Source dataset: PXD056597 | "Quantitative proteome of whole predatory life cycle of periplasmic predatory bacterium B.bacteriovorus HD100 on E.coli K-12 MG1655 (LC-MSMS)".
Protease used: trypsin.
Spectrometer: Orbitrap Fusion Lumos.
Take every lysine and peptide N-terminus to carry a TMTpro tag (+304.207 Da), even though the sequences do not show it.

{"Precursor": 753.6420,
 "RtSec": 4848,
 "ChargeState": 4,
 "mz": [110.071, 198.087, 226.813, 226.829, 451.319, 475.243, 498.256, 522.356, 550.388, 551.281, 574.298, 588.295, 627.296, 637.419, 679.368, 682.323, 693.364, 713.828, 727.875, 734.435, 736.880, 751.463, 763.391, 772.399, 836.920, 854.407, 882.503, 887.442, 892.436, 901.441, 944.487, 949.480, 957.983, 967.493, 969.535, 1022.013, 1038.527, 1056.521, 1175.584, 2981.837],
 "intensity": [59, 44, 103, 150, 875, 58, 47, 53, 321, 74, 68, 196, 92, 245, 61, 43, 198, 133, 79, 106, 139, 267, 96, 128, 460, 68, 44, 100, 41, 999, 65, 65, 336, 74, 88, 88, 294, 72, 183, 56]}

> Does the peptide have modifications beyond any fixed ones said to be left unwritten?
No, none.

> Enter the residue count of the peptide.
22 residues.

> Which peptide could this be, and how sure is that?
#1 MDMATLAHPISAEELQSMNSVK | very high

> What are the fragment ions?
imm. H at 110.071 | y1 at 451.319 | internal PISAE at 498.256 | y2 at 550.388 | b2 at 551.281 | b8(2+) at 588.295 | internal PISAEE at 627.296 | y3 at 637.419 | b3 at 682.323 | b10(2+) at 693.364 | b11-H2O(2+) at 727.875 | y4-NH3 at 734.435 | b11(2+) at 736.880 | y4 at 751.463 | b12-H2O(2+) at 763.391 | b12(2+) at 772.399 | b13(2+) at 836.920 | b5 at 854.407 | y5 at 882.503 | b14-H2O(2+) at 892.436 | b14(2+) at 901.441 | b6-H2O at 949.480 | b15(2+) at 957.983 | b6 at 967.493 | y6 at 969.535 | b16(2+) at 1022.013 | b7 at 1038.527 | b17-H2O(2+) at 1056.521 | b8 at 1175.584

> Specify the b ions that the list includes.
b2, b3, b5, b6, b7, b8, b10, b11, b12, b13, b14, b15 and b16.